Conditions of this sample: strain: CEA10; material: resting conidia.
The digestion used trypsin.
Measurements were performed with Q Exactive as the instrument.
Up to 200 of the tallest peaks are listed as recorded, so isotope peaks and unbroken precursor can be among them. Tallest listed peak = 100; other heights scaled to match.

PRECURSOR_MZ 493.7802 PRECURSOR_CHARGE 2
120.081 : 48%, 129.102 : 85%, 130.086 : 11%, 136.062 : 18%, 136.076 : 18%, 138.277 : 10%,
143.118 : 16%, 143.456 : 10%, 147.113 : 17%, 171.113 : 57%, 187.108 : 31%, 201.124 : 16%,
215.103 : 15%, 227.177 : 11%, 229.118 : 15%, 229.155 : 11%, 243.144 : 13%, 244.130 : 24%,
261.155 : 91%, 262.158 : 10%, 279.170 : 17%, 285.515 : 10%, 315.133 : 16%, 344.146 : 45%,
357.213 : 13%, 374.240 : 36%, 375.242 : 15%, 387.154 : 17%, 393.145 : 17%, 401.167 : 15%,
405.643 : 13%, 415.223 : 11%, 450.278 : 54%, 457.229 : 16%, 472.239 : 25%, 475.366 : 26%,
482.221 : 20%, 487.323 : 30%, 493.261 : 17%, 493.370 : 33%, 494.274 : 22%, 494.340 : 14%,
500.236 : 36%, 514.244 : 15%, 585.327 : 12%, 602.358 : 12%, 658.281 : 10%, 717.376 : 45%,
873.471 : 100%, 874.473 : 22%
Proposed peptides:
1. IGVDDLLNK (secure, 99%)
PTMs: none; Monoisotopic mass: 985.5444 Da; Mass error: +1.5 ppm; Matched intensity: 68%; Bonds covered: 8 of 8; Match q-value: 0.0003; Protein match: Class I hydrophobin B (rodB, E9QT94); Location: 97-105; Cleavage: one end was not made by the enzyme; Order taken from the database: none
Peaks accounted for: 129.102 y1-H2O, 130.086 y1-NH3, 143.118 a2, 147.113 y1, 171.113 b2, 187.108 internal VD-CO, 201.124 internal DL-CO, 215.103 internal VD, 227.177 internal LL, 229.118 internal DL, 243.144 y2-H2O, 244.130 y2-NH3, 261.155 y2, 262.158 y2 isotope, 344.146 internal DDL, 357.213 y3-NH3, 374.240 y3, 375.242 y3 isotope, 387.154 internal GVDD, 457.229 internal DDLL, 472.239 a5, 482.221 b5-H2O, 487.323 y4, 500.236 b5, 585.327 y5-NH3, 602.358 y5, 717.376 y6, 873.471 y8, 874.473 y8 isotope